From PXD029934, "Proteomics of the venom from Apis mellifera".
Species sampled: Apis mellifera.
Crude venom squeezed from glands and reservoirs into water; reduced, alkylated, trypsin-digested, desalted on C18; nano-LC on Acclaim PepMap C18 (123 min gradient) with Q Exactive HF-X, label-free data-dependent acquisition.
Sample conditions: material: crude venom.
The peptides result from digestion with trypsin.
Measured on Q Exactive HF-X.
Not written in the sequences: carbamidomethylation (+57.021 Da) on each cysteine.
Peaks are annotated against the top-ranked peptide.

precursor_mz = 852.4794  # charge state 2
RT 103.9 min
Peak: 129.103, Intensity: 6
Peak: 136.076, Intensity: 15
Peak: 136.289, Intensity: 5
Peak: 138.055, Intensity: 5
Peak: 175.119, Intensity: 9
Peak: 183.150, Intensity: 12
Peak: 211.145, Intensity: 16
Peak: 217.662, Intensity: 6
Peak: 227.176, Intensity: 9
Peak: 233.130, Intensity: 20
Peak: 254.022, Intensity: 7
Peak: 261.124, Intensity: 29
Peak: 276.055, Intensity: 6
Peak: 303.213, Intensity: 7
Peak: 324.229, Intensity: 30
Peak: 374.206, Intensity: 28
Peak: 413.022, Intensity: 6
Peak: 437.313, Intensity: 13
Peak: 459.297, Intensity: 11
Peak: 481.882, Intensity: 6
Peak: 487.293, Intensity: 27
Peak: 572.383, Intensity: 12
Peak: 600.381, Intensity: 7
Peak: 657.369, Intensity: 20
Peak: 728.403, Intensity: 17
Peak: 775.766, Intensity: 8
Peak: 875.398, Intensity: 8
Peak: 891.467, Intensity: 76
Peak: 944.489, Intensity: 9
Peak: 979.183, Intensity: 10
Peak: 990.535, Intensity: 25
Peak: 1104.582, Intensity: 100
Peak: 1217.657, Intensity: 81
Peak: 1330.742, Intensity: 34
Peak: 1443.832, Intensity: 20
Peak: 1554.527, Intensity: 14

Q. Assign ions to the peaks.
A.
175.12  y1 +R
657.37  y6
728.40  y7 +A
891.47  y8 +Y
990.54  y9 +V
1104.58  y10 +N
1217.66  y11 +I
1330.74  y12 +L
1443.83  y13 +L
261.12  b2 +YP
374.21  b3 +L
487.29  b4 +L
600.38  b5 +I
233.13  a2
459.30  a4
572.38  a5
183.15  internal PL-CO
211.15  internal PL
227.18  internal LL
324.23  internal PLL
437.31  internal PLLI
136.08  immonium Y

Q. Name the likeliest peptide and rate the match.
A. YPLLINVYAGPNTIR (0.99)

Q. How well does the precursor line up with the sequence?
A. By calculation the m/z is 852.4776, which means an error of +2.1 ppm.

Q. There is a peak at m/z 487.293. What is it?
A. The peak at m/z 487.293 comes from b4, that is, the first 4 residues (YPLL), charge 1+.

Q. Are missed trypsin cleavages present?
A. Count: 0.